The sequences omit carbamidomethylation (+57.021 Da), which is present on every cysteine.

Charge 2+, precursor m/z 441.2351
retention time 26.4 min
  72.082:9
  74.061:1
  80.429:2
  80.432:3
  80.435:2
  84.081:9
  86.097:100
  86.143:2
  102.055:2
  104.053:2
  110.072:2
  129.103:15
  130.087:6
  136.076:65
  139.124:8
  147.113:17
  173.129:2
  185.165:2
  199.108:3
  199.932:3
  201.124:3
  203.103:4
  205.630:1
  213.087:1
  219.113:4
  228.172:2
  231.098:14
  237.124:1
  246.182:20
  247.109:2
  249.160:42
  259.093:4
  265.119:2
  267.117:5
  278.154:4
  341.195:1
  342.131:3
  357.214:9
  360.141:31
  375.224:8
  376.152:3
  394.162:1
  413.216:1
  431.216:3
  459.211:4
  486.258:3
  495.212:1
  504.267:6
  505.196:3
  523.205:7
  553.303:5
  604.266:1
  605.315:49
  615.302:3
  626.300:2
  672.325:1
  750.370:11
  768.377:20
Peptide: LYTEEVK
How sure: 99%
Modified residues: none
Chemical formula: C40H64N8O14
Monoisotopic mass: 880.4542 Da
Mass error: +1.6 ppm
Share of listed intensity explained: 87%
Backbone bonds with an ion: 6 of 6
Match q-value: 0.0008
Ion assignments: 72.082 (Imm-V), 74.061 (Imm-T), 84.081 (Imm-K-NH3), 86.097 (Imm-L/I), 102.055 (Imm-E), 129.103 (y1-H2O), 130.087 (y1-NH3), 136.076 (Imm-Y), 147.113 (y1), 203.103 (int TE-CO), 213.087 (int TE-H2O), 228.172 (y2-H2O), 231.098 (int TE), 237.124 (int YT-CO), 246.182 (y2), 247.109 (int YT-H2O), 249.160 (a2), 259.093 (int EE), 265.119 (int YT), 342.131 (int TEE-H2O), 357.214 (y3-H2O), 360.141 (int TEE), 375.224 (y3), 376.152 (int YTE-H2O), 394.162 (int YTE), 459.211 (int TEEV), 486.258 (y4-H2O), 504.267 (y4), 523.205 (int YTEE), 605.315 (y5), 750.370 (y6-H2O), 768.377 (y6)

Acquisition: Sample conditions: organism: Treponema phagedenis; material: cell pellet. Proteins were cut into peptides with trypsin. The instrument used was Q Exactive.